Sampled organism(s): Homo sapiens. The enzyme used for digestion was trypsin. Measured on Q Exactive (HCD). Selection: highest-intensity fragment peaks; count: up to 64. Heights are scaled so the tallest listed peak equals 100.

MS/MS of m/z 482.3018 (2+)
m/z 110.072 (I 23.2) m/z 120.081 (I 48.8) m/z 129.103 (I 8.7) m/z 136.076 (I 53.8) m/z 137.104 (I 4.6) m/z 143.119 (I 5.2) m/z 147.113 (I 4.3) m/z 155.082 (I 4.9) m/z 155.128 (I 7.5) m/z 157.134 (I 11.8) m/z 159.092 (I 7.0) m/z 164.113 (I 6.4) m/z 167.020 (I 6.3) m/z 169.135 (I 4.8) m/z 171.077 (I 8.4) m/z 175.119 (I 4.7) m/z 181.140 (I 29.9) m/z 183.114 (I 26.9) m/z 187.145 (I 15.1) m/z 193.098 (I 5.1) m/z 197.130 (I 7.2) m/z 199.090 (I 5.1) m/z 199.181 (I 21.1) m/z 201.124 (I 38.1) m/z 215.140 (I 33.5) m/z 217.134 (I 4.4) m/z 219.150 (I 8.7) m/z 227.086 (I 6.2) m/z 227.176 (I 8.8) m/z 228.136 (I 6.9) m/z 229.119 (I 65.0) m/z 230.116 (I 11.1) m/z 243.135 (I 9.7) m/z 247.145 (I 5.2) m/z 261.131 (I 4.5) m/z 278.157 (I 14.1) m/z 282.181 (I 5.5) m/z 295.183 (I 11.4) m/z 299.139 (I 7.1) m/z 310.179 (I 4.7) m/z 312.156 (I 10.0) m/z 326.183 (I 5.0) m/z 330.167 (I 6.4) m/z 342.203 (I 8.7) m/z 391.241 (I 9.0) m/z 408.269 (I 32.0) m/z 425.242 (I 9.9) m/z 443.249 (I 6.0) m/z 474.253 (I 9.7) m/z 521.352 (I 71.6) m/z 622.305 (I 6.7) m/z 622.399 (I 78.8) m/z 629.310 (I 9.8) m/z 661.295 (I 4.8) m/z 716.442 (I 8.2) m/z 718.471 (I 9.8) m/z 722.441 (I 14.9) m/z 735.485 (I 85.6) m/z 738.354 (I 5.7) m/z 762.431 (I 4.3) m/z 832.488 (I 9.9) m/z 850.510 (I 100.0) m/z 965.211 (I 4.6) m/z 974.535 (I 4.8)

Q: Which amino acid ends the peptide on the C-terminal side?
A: That is arginine (R).

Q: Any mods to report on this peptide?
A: Modified: yes (a heavy SILAC label on R8).

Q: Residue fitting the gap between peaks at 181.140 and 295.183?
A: The observed gap, 114.043, agrees with the residue mass of asparagine (N), 114.043.

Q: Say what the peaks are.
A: 164.11 = y1-NH3+, 181.14 = y1+, 187.15 = int(LT-CO), 197.13 = int(LT-H2O), 199.18 = int(LL-CO), 201.12 = a2+, 215.14 = int(LT), 227.18 = int(LL), 228.14 = int(LN), 229.12 = b2+, 278.16 = y2-NH3+, 295.18 = y2+, 312.16 = int(DLT-H2O), 330.17 = int(DLT), 342.20 = b3+, 391.24 = y3-NH3+, 408.27 = y3+, 425.24 = b4-H2O+, 443.25 = b4+, 521.35 = y4+, 622.40 = y5+, 735.49 = y6+, 850.51 = y7+

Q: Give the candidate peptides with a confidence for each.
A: IDLTLLNR(+6.02), probability 99%

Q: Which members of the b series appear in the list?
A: b2, b3 and b4.

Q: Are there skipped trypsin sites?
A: Zero.

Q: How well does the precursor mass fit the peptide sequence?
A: The m/z calculates to 482.3001, so the error is +3.6 ppm.

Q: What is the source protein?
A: Pre-mRNA-processing-splicing factor 8 (PRPF8, Q6P2Q9), residues 988 to 995.